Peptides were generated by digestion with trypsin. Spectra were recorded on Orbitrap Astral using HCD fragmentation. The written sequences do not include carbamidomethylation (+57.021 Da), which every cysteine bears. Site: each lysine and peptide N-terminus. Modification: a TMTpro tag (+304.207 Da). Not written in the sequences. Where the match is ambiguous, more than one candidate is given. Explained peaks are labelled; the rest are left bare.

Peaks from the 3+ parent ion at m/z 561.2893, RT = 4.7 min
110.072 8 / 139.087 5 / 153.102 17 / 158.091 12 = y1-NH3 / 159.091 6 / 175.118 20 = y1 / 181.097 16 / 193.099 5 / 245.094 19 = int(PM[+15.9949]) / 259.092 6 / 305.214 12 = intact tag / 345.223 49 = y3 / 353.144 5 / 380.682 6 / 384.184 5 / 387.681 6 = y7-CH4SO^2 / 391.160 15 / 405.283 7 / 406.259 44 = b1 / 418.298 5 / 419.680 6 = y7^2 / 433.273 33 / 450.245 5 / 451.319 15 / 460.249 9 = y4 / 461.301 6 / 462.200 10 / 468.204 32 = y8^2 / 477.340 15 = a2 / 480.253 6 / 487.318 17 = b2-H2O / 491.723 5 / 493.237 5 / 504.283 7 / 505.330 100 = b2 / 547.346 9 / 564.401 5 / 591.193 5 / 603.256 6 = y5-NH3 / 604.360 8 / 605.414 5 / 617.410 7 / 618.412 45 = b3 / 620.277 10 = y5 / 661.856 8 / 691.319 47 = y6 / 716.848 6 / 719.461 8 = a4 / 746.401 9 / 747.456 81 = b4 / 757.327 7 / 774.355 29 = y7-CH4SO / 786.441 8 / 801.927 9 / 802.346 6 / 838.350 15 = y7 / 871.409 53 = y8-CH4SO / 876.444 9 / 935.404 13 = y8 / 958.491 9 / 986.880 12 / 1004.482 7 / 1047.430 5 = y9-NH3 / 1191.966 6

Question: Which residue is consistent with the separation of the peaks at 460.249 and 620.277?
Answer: The spacing of 160.028 matches cysteine (C) with carbamidomethylation, whose residue mass is 160.031.

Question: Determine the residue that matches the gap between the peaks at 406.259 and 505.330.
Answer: The match is valine (V): gap 99.071, residue mass 99.068.

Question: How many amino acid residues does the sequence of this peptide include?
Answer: The peptide is 12 residues long.

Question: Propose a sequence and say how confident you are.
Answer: TVIEPM[+15.9949]ACDGLR
Confidence in the match: 99%
Could also be: n/a

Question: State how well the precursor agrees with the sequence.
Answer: The deviation from the calculated m/z of 561.2906 is -2.3 ppm.

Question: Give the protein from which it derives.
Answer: Plasma membrane calcium-transporting ATPase 4 (ATP2B4, P23634), residues 625 to 636.